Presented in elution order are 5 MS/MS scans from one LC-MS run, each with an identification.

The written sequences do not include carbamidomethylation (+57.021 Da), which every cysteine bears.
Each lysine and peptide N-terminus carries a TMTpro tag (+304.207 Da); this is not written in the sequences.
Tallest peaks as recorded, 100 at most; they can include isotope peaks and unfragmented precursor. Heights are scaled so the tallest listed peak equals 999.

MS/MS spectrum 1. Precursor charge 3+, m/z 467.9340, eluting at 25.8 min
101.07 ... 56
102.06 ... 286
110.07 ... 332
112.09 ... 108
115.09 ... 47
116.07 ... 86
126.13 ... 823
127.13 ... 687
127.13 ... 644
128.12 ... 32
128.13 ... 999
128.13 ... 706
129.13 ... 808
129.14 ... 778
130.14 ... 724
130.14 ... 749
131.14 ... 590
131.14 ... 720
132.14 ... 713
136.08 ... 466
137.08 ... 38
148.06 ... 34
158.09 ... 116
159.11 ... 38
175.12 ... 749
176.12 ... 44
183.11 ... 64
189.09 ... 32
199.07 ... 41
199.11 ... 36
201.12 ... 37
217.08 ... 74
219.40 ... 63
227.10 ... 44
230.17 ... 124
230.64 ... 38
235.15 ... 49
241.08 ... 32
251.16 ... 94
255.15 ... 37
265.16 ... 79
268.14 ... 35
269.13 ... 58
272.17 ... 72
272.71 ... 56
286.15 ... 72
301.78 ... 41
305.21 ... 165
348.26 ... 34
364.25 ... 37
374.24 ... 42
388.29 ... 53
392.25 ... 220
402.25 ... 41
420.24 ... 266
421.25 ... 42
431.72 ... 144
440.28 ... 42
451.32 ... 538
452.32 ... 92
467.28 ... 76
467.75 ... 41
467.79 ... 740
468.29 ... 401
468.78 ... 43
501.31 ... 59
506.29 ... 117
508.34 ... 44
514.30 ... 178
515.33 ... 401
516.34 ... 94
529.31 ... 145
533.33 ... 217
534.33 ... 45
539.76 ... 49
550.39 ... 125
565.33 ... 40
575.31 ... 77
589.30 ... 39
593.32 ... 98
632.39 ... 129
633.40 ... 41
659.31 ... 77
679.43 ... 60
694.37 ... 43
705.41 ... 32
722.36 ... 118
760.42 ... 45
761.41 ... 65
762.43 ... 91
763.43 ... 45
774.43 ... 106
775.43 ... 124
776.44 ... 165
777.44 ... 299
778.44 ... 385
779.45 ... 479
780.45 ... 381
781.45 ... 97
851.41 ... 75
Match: SNSEEVK picked at isotope +1
Estimated confidence: 0.99
Assignments: reporter 128.13; reporter 126.13; reporter 129.13; reporter 129.14; reporter 130.14; reporter 130.14; reporter 131.14; reporter 132.14; reporter 128.13; reporter 127.13; reporter 127.13; reporter 131.14; y1 451.32; imm E 102.06; b1 392.25; cleaved tag 305.21; y2 550.39; b4 722.36; b2 506.29; b3 593.32; y1 M+1 452.32; b3-H2O 575.31; b5 851.41; y3 679.43; a4 694.37; a3 565.33; a1 364.25; reporter 128.12

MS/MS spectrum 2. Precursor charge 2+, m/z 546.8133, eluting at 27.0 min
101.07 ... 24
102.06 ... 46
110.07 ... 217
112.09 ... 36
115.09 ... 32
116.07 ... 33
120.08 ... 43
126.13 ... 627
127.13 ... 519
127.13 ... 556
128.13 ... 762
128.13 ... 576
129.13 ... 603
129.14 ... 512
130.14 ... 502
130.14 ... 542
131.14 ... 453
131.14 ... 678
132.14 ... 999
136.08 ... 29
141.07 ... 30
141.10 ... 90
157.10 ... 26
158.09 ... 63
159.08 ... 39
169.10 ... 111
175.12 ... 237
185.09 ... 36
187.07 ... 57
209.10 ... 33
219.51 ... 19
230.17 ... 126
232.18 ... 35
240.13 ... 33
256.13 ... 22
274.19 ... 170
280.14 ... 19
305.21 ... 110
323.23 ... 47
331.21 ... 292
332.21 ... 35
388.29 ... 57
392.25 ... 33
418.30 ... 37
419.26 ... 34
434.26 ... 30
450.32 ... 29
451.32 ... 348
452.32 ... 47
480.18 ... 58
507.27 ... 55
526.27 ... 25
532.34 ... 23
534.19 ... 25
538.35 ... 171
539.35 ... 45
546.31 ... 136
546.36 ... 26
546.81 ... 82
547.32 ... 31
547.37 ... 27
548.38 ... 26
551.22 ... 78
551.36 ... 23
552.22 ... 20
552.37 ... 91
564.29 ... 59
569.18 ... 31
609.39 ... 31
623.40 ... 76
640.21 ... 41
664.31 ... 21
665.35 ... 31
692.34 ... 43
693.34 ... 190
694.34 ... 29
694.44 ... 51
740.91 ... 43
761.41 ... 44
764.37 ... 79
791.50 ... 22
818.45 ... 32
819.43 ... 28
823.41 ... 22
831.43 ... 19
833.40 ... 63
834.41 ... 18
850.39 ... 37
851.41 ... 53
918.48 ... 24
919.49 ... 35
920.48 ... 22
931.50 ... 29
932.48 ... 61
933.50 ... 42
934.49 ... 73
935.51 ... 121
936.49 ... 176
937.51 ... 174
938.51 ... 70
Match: NLNDGVR picked at isotope +1
Estimated confidence: 0.95
Assignments: reporter 132.14; reporter 128.13; reporter 131.14; reporter 126.13; reporter 129.13; reporter 128.13; reporter 127.13; reporter 130.14; reporter 127.13; reporter 129.14; reporter 130.14; reporter 131.14; y3 331.21; y1 175.12; y2 274.19; precursor++ 546.31; cleaved tag 305.21; y1-NH3 158.09; b4 761.41; imm R-NH3 112.09; y3 M+1 332.21; b1 419.26; b2 532.34

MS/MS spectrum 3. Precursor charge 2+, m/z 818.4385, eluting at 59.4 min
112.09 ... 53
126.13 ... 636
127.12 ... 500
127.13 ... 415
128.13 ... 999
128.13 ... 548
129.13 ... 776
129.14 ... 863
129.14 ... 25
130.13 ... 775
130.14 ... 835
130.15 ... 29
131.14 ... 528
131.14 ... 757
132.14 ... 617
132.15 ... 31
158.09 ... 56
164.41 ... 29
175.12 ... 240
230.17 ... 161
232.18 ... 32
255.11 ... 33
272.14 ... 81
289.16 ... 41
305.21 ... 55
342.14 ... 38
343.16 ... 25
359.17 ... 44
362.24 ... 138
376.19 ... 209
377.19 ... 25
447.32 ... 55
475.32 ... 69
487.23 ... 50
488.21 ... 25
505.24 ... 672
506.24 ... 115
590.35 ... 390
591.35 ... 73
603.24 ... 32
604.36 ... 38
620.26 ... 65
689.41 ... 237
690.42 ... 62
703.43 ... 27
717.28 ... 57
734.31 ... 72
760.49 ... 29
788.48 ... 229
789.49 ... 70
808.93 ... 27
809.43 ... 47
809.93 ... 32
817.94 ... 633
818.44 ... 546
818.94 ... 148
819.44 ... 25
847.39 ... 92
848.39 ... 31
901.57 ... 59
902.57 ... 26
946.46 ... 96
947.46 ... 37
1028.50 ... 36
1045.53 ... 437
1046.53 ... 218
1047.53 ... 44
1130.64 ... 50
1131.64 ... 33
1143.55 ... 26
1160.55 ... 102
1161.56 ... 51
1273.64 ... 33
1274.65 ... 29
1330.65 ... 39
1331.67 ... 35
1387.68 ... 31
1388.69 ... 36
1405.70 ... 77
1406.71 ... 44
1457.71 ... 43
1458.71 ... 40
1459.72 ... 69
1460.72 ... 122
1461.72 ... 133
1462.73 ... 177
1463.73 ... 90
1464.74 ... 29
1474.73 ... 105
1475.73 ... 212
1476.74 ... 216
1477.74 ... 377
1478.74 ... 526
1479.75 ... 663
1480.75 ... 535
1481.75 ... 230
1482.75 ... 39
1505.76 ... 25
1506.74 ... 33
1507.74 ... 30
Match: GIDVVLNDESNR picked at isotope +1
Estimated confidence: 0.99
Assignments: reporter 128.13; reporter 129.14; reporter 130.14; reporter 129.13; reporter 130.13; reporter 131.14; y4 505.24; reporter 126.13; precursor++ 817.94; reporter 132.14; reporter 128.13; precursor++ M+1 818.44; reporter 131.14; reporter 127.12; y9 1045.53; reporter 127.13; b3 590.35; y1 175.12; b4 689.41; b5 788.48; y9 M+1 1046.53; y3 376.19; precursor++ M+2 818.94; b1 362.24; y4 M+1 506.24; y10 1160.55; y8 946.46; y7 847.39; y2-NH3 272.14; b3 M+1 591.35; y6 734.31; b5 M+1 789.49; b2 475.32; y5 620.26; b4 M+1 690.42; b6 901.57; y6-NH3 717.28; y1-NH3 158.09; a2 447.32; cleaved tag 305.21; imm R-NH3 112.09; y10 M+1 1161.56; b8 1130.64; y4-H2O 487.23; precursor-NH3++ 809.43; y9 M+2 1047.53; y3-NH3 359.17; y2 289.16; y8 M+1 947.46; y9-NH3 1028.50; b8 M+1 1131.64; y11 1273.64; precursor-NH3++ M+1 809.93; y5-NH3 603.24; y7 M+1 848.39; reporter 132.15; a5 760.49; reporter 130.15; y11 M+1 1274.65; precursor-H2O++ 808.93; b6 M+1 902.57; y4-NH3 488.21; y3 M+1 377.19; internal-LND 343.16; reporter 129.14; precursor++ M+3 819.44

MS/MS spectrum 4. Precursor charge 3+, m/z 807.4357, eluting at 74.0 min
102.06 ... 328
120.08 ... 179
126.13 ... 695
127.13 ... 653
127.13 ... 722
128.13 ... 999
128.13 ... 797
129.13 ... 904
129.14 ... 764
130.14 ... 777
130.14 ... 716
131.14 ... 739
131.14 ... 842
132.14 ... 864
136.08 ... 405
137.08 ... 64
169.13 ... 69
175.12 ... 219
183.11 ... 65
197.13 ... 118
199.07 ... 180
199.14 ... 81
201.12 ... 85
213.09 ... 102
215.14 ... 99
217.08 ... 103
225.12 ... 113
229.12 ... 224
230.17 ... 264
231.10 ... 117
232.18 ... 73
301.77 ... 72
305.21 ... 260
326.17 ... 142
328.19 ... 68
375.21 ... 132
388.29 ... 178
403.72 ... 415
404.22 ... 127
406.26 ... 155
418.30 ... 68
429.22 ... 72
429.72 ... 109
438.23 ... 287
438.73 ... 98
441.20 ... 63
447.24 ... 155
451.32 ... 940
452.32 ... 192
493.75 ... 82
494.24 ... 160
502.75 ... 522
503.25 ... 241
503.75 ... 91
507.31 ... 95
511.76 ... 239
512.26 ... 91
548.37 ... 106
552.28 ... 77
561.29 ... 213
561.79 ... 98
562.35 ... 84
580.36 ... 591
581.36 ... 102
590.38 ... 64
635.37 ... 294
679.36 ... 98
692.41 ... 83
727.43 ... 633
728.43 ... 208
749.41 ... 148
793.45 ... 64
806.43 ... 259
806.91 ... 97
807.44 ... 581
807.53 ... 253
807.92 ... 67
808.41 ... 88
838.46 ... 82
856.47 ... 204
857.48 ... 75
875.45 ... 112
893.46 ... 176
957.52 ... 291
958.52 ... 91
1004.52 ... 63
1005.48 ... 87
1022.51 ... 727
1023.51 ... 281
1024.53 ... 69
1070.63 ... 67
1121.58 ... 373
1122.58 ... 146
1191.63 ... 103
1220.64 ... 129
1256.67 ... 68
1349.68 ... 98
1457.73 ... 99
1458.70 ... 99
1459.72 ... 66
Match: TTQNGSEVVELTEFEK picked at isotope +1
Estimated confidence: 0.99
Assignments: reporter 128.13; y1 451.32; reporter 129.13; reporter 132.14; reporter 131.14; reporter 128.13; reporter 130.14; reporter 129.14; reporter 131.14; b7 1022.51; reporter 127.13; reporter 130.14; reporter 126.13; reporter 127.13; y3 727.43; y2 580.36; b8 1121.58; imm E 102.06; b3 635.37; y5 957.52; b7 M+1 1023.51; cleaved tag 305.21; y3 M+1 728.43; y4 856.47; y1 M+1 452.32; imm F 120.08; b6 893.46; b1 406.26; b4 749.41; b8 M+1 1122.58; b9 1220.64; b6-H2O 875.45; y2 M+1 581.36; b10 1349.68; b2 507.31; y5 M+1 958.52; b7-NH3 1005.48; y2-H2O 562.35; y4-H2O 838.46; y4 M+1 857.48; internal-EVV 328.19

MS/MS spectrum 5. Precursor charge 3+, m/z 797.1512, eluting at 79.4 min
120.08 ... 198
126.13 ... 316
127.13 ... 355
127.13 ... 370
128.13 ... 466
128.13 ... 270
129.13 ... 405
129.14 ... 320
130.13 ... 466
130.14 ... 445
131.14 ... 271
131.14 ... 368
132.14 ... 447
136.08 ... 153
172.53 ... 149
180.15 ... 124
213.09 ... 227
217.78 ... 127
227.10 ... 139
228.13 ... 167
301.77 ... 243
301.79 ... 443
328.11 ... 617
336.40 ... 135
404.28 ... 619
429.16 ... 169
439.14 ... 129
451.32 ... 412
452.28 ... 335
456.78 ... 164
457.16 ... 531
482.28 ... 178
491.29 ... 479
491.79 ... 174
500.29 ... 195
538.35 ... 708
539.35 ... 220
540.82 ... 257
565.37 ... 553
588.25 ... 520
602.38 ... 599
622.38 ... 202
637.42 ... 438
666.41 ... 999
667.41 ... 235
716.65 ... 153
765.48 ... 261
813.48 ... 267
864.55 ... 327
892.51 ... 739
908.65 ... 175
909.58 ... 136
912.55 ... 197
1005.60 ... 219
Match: VPTPNVSVVDLVVQVSK picked at isotope +1
Estimated confidence: 0.99
Assignments: y2 538.35; b1 404.28; b3 602.38; reporter 128.13; reporter 130.13; reporter 132.14; reporter 130.14; y3 637.42; y1 451.32; reporter 129.13; reporter 127.13; reporter 131.14; reporter 127.13; y5 864.55; reporter 129.14; reporter 126.13; reporter 131.14; reporter 128.13; b5 813.48; y4 765.48; y2 M+1 539.35; b6 912.55

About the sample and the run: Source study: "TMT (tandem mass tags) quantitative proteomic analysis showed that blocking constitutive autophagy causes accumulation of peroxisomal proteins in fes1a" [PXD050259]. Sample origin: Arabidopsis thaliana. The sample: material: seedlings; medium: MS solid medium. Protein cleavage by trypsin. Data were collected with HCD fragmentation on Q Exactive HF.